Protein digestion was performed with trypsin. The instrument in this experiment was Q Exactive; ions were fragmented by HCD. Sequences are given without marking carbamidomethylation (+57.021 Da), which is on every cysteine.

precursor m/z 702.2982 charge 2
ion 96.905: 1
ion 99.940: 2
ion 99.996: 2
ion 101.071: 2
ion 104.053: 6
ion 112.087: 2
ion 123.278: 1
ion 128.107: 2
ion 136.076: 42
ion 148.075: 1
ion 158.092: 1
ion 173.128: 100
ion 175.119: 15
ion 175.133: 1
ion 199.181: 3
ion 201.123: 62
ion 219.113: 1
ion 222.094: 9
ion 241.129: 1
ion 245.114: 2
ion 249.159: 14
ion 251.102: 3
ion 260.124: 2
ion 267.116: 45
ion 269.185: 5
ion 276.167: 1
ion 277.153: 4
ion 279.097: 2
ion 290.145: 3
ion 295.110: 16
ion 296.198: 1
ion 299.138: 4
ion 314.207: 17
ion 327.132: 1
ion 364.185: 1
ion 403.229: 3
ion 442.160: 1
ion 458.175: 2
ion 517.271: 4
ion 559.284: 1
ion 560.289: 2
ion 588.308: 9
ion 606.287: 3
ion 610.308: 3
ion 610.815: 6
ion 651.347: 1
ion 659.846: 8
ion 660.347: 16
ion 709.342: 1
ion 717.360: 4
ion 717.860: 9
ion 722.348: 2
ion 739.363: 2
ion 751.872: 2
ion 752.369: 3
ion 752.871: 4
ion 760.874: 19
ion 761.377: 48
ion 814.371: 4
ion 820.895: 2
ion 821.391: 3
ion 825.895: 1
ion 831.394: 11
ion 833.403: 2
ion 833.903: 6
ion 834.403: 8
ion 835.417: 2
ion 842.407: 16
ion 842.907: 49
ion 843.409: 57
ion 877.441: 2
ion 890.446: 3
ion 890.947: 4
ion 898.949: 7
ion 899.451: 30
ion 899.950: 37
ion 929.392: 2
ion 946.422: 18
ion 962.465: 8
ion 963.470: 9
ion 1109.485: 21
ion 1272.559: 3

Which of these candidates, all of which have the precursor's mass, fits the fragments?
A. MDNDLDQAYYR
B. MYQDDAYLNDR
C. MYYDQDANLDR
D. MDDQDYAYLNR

Best fit: C

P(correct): 99%
Explained peaks: 101.071 -> imm(Q) | 104.053 -> imm(M) | 112.087 -> imm(R-NH3) | 136.076 -> imm(Y) | 158.092 -> y1-NH3 | 175.119 -> y1 | 267.116 -> a2 | 290.145 -> y2 | 295.110 -> b2 | 403.229 -> y3 | 442.160 -> int YYD | 458.175 -> b3 | 517.271 -> y4 | 588.308 -> y5 | 814.371 -> y7-NH3 | 831.394 -> y7 | 929.392 -> y8-NH3 | 946.422 -> y8 | 1109.485 -> y9 | 1272.559 -> y10